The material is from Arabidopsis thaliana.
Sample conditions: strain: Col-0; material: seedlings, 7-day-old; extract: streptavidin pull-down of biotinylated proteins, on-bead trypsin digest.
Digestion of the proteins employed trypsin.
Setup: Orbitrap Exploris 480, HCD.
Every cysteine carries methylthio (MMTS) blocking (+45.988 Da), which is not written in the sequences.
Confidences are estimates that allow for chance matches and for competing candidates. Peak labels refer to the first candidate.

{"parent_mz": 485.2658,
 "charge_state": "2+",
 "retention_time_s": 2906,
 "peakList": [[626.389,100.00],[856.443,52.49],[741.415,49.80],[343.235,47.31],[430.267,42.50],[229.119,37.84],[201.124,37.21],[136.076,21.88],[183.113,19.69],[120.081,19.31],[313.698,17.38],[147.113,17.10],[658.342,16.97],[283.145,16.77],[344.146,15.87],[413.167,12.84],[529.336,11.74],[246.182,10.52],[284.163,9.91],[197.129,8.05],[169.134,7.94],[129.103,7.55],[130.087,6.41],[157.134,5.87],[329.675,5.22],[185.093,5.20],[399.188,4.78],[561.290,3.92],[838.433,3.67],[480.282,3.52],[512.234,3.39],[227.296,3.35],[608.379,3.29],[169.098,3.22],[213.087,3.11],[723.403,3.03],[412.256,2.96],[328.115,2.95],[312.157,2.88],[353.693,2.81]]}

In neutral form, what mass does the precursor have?
That works out to 968.517 Da: (m/z − 1.00728) × 2.

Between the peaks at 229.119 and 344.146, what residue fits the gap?
The distance between the peaks is 115.027, which fits the residue mass of aspartate (D), 115.027.

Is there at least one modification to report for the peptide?
Modifications to report: none.

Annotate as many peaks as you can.
y6+ = 626.39, y8+ = 856.44, y7+ = 741.42, y3+ = 343.24, y4+ = 430.27, b2+ = 229.12, a2+ = 201.12, y6++ = 313.70, y1+ = 147.11, b3+ = 344.15, y5+ = 529.34, y2+ = 246.18, internal-PVS = 284.16, internal-PV = 197.13, internal-PV-CO = 169.13, y1-H2O+ = 129.10, y1-NH3+ = 130.09, internal-SP = 185.09, internal-DPVS = 399.19, y8-H2O+ = 838.43, internal-PVSPV = 480.28, y6-H2O+ = 608.38, internal-DP = 213.09, y7-H2O+ = 723.40, y4-H2O+ = 412.26, internal-DDP = 328.12, internal-DPV = 312.16

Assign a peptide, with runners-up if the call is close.
LDDPVSPVK
Confidence: 99%

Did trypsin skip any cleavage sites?
No site was missed.

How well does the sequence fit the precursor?
Expected m/z 485.2662; deviation -0.8 ppm.

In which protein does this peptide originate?
Guanine nucleotide-binding protein-like NSN1 (NSN1, Q9M8Z5), residues 331 to 339; it is shared, with other genes numbering 3.

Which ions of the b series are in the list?
b2 and b3.